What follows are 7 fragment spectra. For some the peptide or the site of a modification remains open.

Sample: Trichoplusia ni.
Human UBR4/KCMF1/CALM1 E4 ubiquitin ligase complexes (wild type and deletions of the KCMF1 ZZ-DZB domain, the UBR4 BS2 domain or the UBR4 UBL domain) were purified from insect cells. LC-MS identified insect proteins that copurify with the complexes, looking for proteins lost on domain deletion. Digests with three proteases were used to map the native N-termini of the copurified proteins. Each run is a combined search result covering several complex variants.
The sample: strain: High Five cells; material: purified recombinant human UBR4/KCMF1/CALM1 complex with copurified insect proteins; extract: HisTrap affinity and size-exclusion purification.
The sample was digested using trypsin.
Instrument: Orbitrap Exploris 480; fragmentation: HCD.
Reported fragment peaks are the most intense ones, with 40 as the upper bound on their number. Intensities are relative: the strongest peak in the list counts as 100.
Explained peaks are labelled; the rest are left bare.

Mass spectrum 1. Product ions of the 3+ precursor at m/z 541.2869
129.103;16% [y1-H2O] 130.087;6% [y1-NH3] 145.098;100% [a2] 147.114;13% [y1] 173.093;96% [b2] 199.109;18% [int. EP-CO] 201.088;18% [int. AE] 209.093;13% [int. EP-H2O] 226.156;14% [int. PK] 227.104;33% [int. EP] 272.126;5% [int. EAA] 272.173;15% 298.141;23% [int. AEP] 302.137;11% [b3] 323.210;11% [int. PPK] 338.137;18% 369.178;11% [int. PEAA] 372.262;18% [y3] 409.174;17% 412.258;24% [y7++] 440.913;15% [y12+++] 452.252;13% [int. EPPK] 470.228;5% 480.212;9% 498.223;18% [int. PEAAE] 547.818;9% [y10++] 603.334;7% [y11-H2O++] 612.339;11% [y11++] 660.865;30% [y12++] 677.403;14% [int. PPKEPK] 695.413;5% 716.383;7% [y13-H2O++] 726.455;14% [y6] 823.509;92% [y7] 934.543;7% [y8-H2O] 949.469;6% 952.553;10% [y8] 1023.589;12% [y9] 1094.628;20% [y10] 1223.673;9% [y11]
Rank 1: TAEPEAAEPPKEPKK
Conf.: 0.99
Modified residues: none
Theoretical neutral mass: 1620.8359 Da
Intensity explained: 91%
Backbone bonds with an ion: 10 of 14
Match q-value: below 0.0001
Protein match: Lon protease homolog, mitochondrial (LOC113493795, A0A7E5VH18)
Observed mass: 1620.839 Da

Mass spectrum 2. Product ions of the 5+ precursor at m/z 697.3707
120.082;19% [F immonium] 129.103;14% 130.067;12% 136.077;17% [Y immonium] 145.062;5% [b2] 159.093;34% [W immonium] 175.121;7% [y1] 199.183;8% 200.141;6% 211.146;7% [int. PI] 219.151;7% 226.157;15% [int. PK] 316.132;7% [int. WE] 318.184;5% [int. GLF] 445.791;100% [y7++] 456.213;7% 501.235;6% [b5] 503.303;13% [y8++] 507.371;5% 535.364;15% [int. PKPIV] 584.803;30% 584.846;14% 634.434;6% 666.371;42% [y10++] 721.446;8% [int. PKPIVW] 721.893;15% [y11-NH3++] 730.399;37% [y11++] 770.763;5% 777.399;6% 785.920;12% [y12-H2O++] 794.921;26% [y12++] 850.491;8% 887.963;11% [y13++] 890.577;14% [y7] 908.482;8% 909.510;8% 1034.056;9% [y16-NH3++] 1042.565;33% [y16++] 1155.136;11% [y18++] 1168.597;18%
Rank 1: GSENLEQGLFVPKPIVWEQYYDPLHVLRR
Conf.: 0.90
Modified residues: none
Theoretical neutral mass: 3481.8147 Da
Intensity explained: 74%
Backbone bonds with an ion: 11 of 28
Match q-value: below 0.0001
Protein match: E3 ubiquitin-protein ligase (LOC113498820, A0A7E5W2M6)
Observed mass: 3481.817 Da

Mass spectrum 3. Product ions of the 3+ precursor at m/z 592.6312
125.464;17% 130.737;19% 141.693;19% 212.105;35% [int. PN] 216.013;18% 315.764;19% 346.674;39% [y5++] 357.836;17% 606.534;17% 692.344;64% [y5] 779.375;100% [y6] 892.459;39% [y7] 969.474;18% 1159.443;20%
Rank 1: ETVETPNILSPQEYR
Conf.: 0.60
Observed mass: 1774.872 Da

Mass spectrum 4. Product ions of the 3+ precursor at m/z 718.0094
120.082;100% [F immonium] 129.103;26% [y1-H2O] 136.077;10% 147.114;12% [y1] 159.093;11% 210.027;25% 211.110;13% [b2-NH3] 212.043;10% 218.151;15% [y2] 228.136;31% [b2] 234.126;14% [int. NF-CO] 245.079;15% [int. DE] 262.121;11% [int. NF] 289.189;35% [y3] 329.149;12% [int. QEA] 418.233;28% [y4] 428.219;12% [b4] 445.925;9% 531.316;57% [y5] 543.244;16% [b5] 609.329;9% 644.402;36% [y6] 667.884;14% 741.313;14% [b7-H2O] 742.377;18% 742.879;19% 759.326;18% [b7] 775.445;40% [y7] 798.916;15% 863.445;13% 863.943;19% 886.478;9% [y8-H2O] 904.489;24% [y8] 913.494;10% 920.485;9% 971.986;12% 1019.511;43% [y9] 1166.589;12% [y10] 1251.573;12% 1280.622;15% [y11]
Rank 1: VQEADESLNFDEMILEAAK
Conf.: 0.99
Modified residues: none
Theoretical neutral mass: 2151.0042 Da
Intensity explained: 74%
Backbone bonds with an ion: 15 of 18
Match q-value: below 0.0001
Protein match: Talin-1 isoform X1 (LOC113499982, A0A7E5W6Y1)
Observed mass: 2151.006 Da

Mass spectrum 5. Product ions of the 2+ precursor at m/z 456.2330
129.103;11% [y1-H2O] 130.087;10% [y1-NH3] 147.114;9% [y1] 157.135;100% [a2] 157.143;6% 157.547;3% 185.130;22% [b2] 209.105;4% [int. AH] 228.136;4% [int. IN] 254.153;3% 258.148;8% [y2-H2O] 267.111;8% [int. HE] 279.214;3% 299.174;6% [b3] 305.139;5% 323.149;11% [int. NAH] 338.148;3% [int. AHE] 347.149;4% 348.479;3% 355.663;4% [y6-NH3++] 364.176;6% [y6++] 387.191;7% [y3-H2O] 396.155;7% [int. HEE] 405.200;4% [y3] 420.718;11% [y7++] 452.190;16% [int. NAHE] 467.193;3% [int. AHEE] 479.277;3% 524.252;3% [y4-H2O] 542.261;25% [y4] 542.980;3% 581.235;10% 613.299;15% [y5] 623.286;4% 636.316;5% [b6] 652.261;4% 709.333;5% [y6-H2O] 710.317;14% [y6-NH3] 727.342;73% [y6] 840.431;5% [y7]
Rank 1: AINAHEEK
Conf.: 0.99
Modified residues: none
Theoretical neutral mass: 910.4508 Da
Intensity explained: 89%
Backbone bonds with an ion: 7 of 7
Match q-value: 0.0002
Protein match: Spectrin alpha chain isoform X1 (LOC113494614, A0A7E5VKL6)
Observed mass: 910.451 Da

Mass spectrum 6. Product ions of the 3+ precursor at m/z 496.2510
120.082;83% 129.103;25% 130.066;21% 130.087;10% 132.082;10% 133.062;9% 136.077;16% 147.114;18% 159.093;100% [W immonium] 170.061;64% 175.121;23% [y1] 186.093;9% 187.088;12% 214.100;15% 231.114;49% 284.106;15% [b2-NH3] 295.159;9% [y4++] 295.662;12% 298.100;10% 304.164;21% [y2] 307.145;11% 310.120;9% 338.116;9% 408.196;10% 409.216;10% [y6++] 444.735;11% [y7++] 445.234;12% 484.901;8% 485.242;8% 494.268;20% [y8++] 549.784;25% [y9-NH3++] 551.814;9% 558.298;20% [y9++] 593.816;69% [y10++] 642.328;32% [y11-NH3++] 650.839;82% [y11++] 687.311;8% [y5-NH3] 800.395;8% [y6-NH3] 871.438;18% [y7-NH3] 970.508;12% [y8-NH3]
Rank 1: WNAQVALDREER
Conf.: 0.99
Modified residues: none
Theoretical neutral mass: 1485.7324 Da
Intensity explained: 52%
Backbone bonds with an ion: 9 of 11
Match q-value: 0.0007
Protein match: Small ribosomal subunit protein mS26 (LOC113502144, A0A7E5WF71)
Observed mass: 1485.731 Da

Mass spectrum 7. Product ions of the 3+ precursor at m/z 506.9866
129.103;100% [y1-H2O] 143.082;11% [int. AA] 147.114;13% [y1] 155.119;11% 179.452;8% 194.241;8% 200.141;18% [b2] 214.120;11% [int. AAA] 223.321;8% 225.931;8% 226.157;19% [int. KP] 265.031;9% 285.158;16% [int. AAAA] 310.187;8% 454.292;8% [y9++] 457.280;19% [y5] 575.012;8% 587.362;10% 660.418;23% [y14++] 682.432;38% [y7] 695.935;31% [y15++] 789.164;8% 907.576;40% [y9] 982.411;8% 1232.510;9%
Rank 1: KAAAAAKPKPKPAAAK
Conf.: 0.90
Modified residues: none
Theoretical neutral mass: 1517.9406 Da
Intensity explained: 77%
Backbone bonds with an ion: 6 of 15
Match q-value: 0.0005
Protein match: 60S ribosomal protein L23a (LOC113507000, A0A7E5WZK0)
Observed mass: 1517.938 Da